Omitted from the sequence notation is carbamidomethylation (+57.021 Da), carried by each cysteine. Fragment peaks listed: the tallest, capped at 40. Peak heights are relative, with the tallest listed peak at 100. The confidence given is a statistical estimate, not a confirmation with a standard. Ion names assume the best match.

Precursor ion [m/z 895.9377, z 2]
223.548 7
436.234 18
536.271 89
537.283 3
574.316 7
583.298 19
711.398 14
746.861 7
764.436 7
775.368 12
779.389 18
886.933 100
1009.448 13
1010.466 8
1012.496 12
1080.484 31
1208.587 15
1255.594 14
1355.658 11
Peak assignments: 436.23 b4, 536.27 y4, 583.30 b5, 711.40 b6, 746.86 y12^2+, 775.37 y13^2+, 779.39 y6, 886.93 prec-H2O^2+, 1009.45 y8, 1012.50 b9, 1080.48 y9, 1208.59 y10, 1255.59 b11, 1355.66 y11
ID: LQGHFKAN(deam)DKDHHSR
Confidence: 95%
Modifications: deamidation on N8
Calculated monoisotopic mass: 1789.8608 Da
Matched intensity: 92%
Bonds covered: 8 of 14
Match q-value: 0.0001
Protein match: Small ribosomal subunit protein uS15 (rpsO, Q88DV9)
Location: 39-53
Neutral mass: 1789.861 Da

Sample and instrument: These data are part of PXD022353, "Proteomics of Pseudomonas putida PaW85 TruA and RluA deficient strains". Organism of origin: Pseudomonas putida KT2440. Recorded for this sample: strain: PaW85 (KT2440 isogenic); material: whole cells; genotype: wild type; medium: M9 glucose + casamino acids; time: mid-log phase. Proteolysis was carried out with trypsin. Spectra from LTQ Orbitrap XL.